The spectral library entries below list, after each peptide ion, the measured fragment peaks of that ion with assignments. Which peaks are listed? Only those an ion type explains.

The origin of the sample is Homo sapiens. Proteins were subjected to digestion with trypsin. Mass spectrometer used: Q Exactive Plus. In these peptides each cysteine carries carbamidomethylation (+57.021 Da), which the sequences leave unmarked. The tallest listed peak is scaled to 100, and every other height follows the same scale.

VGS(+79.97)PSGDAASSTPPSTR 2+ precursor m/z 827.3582
129.102 -> I=3 [a2]
157.097 -> I=3 [b2]
167.081 -> I=5 [int. PS-H2O]
175.118 -> I=7 [y1]
185.091 -> I=3 [int. PS]
226.117 -> I=6 [b3-H3PO4]
324.095 -> I=9 [b3]
357.138 -> I=7 [int. PSGD]
460.250 -> I=11 [y4]
557.303 -> I=100 [y5]
658.348 -> I=16 [y6]
665.814 -> I=16 [y14(2+)]
700.323 -> I=75 [y15-H3PO4(2+)]
745.381 -> I=29 [y7]
832.412 -> I=52 [y8]
903.447 -> I=41 [y9]
974.487 -> I=33 [y10]
1089.513 -> I=12 [y11]
1146.534 -> I=30 [y12]
1233.569 -> I=12 [y13]
Assignment confidence: 99%

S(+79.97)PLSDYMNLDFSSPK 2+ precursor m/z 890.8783
120.081 -> I=3 [immonium F]
129.102 -> I=3 [y1-H2O]
147.113 -> I=4 [y1]
167.081 -> I=3 [b2-H3PO4]
201.121 -> I=3 [int. LS]
226.154 -> I=4 [y2-H2O]
244.165 -> I=28 [y2]
265.058 -> I=3 [b2]
280.165 -> I=100 [b3-H3PO4]
298.174 -> I=3 [int. PLS]
331.197 -> I=11 [y3]
367.197 -> I=11 [b4-H3PO4]
378.141 -> I=20 [b3]
400.219 -> I=3 [y4-H2O]
418.230 -> I=4 [y4]
482.223 -> I=6 [b5-H3PO4]
565.299 -> I=14 [y5]
680.325 -> I=11 [y6]
1038.487 -> I=19 [y9]
1201.559 -> I=17 [y10]
1385.605 -> I=7 [y12-H2O]
1403.609 -> I=71 [y12]
Assignment confidence: 99%

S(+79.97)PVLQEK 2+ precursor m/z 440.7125
129.102 -> I=63 [y1-H2O]
130.086 -> I=31 [y1-NH3]
147.112 -> I=46 [y1]
169.132 -> I=26 [int. PV-CO]
197.128 -> I=9 [int. PV]
258.147 -> I=8 [y2-H2O]
266.149 -> I=82 [b3-H3PO4]
276.154 -> I=18 [y2]
357.212 -> I=34 [y6(2+)]
371.189 -> I=6 [int. LQE]
387.186 -> I=8 [y3-NH3]
391.724 -> I=46 [prec-H3PO4(2+)]
517.297 -> I=100 [y4]
616.365 -> I=20 [y5]
713.418 -> I=10 [y6]
Assignment confidence: 99%